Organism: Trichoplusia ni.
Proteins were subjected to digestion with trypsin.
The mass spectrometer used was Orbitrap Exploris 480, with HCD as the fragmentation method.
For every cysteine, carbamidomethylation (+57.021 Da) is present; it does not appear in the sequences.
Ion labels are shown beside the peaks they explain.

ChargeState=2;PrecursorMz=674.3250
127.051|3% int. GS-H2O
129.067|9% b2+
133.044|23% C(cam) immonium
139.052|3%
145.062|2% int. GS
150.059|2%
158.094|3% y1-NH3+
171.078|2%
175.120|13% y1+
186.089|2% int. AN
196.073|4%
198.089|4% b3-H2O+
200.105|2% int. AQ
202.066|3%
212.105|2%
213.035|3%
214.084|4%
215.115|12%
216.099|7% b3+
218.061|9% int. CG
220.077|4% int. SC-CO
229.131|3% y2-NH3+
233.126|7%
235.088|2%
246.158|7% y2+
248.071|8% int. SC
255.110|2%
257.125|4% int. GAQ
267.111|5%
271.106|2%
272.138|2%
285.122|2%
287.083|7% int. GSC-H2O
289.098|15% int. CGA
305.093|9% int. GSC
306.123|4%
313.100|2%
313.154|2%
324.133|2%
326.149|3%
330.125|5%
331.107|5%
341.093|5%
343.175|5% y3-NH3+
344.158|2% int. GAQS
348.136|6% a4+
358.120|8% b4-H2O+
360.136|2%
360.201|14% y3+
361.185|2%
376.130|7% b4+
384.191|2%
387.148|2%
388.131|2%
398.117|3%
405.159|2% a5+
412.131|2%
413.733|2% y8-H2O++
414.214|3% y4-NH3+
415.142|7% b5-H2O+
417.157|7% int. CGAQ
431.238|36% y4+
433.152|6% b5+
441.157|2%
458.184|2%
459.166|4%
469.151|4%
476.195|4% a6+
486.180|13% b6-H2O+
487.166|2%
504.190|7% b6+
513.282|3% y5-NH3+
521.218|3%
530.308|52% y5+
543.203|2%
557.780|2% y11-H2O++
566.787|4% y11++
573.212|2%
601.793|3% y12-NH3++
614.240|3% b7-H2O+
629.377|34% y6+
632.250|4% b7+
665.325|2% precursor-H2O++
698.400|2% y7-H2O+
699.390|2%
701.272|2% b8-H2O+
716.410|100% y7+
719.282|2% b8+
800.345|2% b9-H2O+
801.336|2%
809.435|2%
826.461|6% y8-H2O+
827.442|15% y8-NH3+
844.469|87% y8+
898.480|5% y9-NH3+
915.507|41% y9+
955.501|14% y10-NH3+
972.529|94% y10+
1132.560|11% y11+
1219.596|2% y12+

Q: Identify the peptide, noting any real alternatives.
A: AGSCGAQSVVANAR 99%

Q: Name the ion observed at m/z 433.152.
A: m/z 433.152: b5+, the first 5 residues (AGSCG), charge 1+.